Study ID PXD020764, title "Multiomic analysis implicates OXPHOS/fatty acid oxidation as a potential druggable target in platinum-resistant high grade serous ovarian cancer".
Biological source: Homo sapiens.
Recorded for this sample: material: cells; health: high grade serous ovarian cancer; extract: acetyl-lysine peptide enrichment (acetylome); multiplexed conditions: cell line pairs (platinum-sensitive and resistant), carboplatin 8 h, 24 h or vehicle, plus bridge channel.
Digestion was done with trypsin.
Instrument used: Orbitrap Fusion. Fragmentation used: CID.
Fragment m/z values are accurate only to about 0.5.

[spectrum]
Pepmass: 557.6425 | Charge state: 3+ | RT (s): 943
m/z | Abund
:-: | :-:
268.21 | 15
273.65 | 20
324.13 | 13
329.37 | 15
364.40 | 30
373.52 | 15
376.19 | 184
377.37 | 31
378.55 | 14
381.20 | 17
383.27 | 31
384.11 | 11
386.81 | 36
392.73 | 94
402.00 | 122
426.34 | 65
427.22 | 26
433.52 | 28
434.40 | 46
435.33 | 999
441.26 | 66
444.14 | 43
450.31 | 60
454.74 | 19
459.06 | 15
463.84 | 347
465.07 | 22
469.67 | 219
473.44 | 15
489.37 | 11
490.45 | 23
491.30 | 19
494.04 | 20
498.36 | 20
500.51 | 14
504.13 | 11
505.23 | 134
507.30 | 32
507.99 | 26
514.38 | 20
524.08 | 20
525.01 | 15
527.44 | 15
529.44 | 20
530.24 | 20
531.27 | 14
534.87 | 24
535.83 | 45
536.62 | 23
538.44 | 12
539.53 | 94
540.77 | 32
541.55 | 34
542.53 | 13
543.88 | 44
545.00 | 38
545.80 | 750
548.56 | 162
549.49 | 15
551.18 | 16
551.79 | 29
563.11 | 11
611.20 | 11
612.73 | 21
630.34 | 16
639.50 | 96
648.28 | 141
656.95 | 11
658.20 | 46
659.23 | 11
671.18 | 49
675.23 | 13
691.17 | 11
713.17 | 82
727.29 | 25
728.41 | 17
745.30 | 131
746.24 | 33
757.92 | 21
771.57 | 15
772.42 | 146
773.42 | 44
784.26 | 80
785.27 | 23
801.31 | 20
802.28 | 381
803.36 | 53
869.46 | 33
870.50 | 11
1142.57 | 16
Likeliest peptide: [+229.1629]-AAGDGGSGPPEK[+42.0106]K[+229.1629]
Conf.: almost certain, 99%
Lower-ranked matches: none found
PTMs: a TMT 6/10/11-plex tag on the N-terminus, acetylation on K12 and a TMT 6/10/11-plex tag on K13
Elemental formula: C66[13C]8H121N17[15N]2O24
Precursor error: +0.9 ppm
Intensity explained: 55%
Organism: Homo sapiens
Measured neutral mass: 1669.906 Da
Stretches of unproven order: A1-G5, P10-K12
Ions assigned:
y5++	435.33
b8+	802.28
y6++	463.84
y1+	376.19
y4+	772.42
b12++	648.28
b7+	745.30
b8++	402.00
b12-H2O++	639.50
b8-H2O++	392.73
b8-H2O+	784.26
b9-H2O++	441.26
b9++	450.31
b8+ 13C	803.36
b6+	658.20
y8++	535.83
y4+ 13C	773.42
y4++	386.81
y5+	869.46
b7+ 13C	746.24
y7++	507.30
y1+ 13C	377.37
b7-H2O+	727.29
b8-H2O+ 13C	785.27
b6+ 13C	659.23
y5+ 13C	870.50